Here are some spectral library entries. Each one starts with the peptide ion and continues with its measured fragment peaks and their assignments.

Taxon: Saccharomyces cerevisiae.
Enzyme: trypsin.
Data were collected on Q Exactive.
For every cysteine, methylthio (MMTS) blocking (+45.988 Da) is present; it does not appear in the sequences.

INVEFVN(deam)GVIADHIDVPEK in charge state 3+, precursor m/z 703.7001
147.113 ... 20 <y1>, 158.963 ... 5, 175.118 ... 14, 183.112 ... 21, 186.123 ... 16 <internal-NV-CO>, 187.143 ... 17,
197.128 ... 4 <internal-VP>, 199.180 ... 29, 200.138 ... 11 <a2>, 201.123 ... 12 <internal-VE-CO>, 211.107 ... 17 <b2-NH3>, 214.118 ... 17 <internal-NV>,
215.139 ... 6, 219.149 ... 21, 227.102 ... 6 <internal-PE>, 227.174 ... 14, 228.133 ... 100 <b2>, 229.117 ... 20 <internal-VE>,
244.128 ... 4, 249.122 ... 12 <internal-EF-CO>, 272.124 ... 13 <internal-VN(deam)G>, 272.169 ... 5, 277.118 ... 12 <internal-EF>, 282.180 ... 15,
327.203 ... 12 <b3>, 343.160 ... 11 <internal-NVE>, 373.208 ... 48 <y3>, 376.186 ... 19 <internal-VEF>, 411.222 ... 5, 465.244 ... 4 <internal-HIDV>,
472.273 ... 25 <y4>, 500.355 ... 4, 516.290 ... 5, 580.270 ... 4, 587.302 ... 10 <y5>, 594.271 ... 7,
651.302 ... 4, 700.386 ... 5 <y6>, 736.386 ... 5, 753.887 ... 5 <y14 2+>, 764.392 ... 7, 765.386 ... 4,
821.405 ... 7, 827.427 ... 5 <y15 2+>, 837.446 ... 13 <y7>, 845.476 ... 5, 862.433 ... 5, 865.523 ... 4,
883.440 ... 4 <y16-NH3 2+>, 936.432 ... 13, 952.476 ... 5 <y8>, 953.461 ... 4, 955.472 ... 13, 967.474 ... 5,
1023.502 ... 25 <y9>, 1035.505 ... 28, 1068.550 ... 7, 1090.483 ... 6, 1098.498 ... 7, 1136.594 ... 20 <y10>,
1181.637 ... 6, 1235.656 ... 4 <y11>, 1281.642 ... 5, 1407.710 ... 29 <y13>
Certainty: 95%